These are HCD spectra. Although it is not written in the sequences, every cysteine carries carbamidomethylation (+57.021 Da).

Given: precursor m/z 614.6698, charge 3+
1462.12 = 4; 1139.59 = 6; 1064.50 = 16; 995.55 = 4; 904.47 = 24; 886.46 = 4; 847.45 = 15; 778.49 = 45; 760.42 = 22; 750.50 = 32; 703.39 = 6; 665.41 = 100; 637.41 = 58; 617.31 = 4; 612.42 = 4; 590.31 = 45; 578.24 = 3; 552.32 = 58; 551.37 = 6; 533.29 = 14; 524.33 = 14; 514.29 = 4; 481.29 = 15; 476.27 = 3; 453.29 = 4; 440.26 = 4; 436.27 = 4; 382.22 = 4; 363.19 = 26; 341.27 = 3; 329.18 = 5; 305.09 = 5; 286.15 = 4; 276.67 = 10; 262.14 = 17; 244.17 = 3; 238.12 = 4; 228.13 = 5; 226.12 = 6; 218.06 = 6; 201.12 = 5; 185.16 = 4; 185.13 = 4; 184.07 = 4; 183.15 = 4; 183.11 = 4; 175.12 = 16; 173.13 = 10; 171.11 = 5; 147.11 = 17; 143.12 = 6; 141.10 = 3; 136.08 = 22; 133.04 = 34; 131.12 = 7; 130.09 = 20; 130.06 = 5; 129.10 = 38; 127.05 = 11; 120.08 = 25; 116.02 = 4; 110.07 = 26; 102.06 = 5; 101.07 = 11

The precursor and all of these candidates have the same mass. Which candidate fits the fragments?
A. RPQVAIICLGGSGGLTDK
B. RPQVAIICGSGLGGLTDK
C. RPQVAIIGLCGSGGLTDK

B; RPQVAIICGSGLGGLTDK. Ion types: b and y; matched: 14 for A, 19 for B and 13 for C.

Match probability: 99%
Annotated peaks: 665.41 b6, 637.41 a6, 552.32 b5, 590.31 y6, 778.49 b7, 129.10 y1-H2O, 133.04 imm(C(cam)), 750.50 a7, 363.19 y3, 904.47 y10, 760.42 y8, 130.09 y1-NH3, 262.14 y2, 147.11 y1, 1064.50 y11, 481.29 b4, 847.45 y9, 533.29 y5, 524.33 a5, 101.07 imm(Q), 276.67 b5^2, 1139.59 b11, 226.12 internal-PQ, 703.39 y7, 143.12 internal-VA-CO, 218.06 internal-CG, 228.13 internal-QV, 329.18 internal-GGLT, 171.11 internal-VA, 305.09 internal-CGS, 995.55 b9, 382.22 b3, 886.46 y10-H2O, 453.29 a4, 185.13 internal-AI, 476.27 y4